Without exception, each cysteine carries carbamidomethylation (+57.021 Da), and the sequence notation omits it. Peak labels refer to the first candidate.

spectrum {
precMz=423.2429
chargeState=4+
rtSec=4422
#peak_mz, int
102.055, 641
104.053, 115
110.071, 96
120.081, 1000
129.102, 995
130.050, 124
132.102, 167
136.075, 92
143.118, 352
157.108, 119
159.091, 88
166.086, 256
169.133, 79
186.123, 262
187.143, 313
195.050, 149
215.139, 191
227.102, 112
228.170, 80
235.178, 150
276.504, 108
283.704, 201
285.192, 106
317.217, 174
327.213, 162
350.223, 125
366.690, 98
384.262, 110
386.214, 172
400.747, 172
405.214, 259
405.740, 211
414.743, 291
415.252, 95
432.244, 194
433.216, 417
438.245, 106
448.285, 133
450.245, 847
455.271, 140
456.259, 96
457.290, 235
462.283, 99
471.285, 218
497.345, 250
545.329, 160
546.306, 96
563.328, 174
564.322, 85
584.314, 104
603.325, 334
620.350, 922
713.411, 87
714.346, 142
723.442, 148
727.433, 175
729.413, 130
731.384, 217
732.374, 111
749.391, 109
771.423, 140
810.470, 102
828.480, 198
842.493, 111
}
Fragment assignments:
166.09 y1 +F
450.25 y3 +RQ
563.33 y4 +I
620.35 y5 +G
749.39 y6 +E
603.33 y10 2+
228.17 b2 +VK
727.43 b6
828.48 b7 +T
414.74 b7 2+
471.29 b8 2+ +L
564.32 b10 2+ +EG
433.22 y3-NH3
546.31 y4-NH3
731.38 y6-H2O
366.69 y6-NH3 2+
810.47 b7-H2O
405.74 b7-H2O 2+
462.28 b8-H2O 2+
187.14 internal LT-CO
215.14 internal LT
327.21 internal GIR
455.27 internal GIRQ
102.06 immonium E
120.08 immonium F
Candidates:
1. VKKEELTLEGIRQF, 0.98
Molecular formula: C76H128N20O23
From protein: Eukaryotic initiation factor 4A-I (EIF4A1, P60842)
Organism: Homo sapiens
Observed mass: 1688.942 Da
Residues the ladder does not order: V1-K2, K3-E4, E5-L6, R12-Q13

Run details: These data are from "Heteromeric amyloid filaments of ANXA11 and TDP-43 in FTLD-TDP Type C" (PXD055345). Species sampled: Homo sapiens. Sample details: material: prefrontal cortex, sarkosyl-insoluble filament extract; clinical group: FTLD-TDP type C; extract: sarkosyl-insoluble, chymotrypsin digest; fraction: 4. Protein cleavage by chymotrypsin. Setup: Q Exactive Plus, HCD.